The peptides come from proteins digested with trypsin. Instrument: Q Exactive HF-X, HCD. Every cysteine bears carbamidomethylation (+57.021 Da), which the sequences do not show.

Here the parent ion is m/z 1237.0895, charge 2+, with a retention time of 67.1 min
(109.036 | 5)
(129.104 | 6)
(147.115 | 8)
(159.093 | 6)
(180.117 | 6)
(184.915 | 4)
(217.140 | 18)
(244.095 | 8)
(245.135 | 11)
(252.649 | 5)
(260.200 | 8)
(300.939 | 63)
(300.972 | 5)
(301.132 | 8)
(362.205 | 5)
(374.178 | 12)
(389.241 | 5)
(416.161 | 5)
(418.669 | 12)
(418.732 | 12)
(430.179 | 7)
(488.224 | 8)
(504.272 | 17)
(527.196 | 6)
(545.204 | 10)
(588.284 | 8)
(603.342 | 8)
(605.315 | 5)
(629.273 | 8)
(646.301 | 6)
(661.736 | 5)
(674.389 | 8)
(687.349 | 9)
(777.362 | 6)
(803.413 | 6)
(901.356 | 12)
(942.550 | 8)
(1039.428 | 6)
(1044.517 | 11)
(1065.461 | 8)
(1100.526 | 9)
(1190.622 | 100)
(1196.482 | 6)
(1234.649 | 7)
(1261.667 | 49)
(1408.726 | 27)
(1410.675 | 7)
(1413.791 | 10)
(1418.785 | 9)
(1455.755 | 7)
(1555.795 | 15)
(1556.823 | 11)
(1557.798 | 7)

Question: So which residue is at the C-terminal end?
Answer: Lysine, symbol K.

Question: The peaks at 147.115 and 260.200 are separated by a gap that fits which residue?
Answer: The gap is 113.085, which matches leucine or isoleucine (L/I), residue mass 113.084.

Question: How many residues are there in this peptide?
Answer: Residue count: 20.

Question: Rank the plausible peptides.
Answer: MIENWDEFFAPYQQAVDELK
Reliability: very strong

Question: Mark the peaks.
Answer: 129.104 y1-H2O | 147.115 y1 | 159.093 imm(W) | 217.140 a2 | 244.095 internal EN | 245.135 b2 | 260.200 y2 | 301.132 internal NW | 374.178 b3 | 389.241 y3 | 416.161 internal NWD | 430.179 internal ENW | 488.224 b4 | 504.272 y4 | 545.204 internal ENWD | 588.284 internal PYQQA | 603.342 y5 | 687.349 internal PYQQAV | 901.356 b7-NH3 | 1190.622 y10 | 1261.667 y11 | 1408.726 y12 | 1555.795 y13

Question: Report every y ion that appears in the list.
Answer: y1, y2, y3, y4, y5, y10, y11, y12 and y13.

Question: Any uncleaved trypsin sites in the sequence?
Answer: It has none.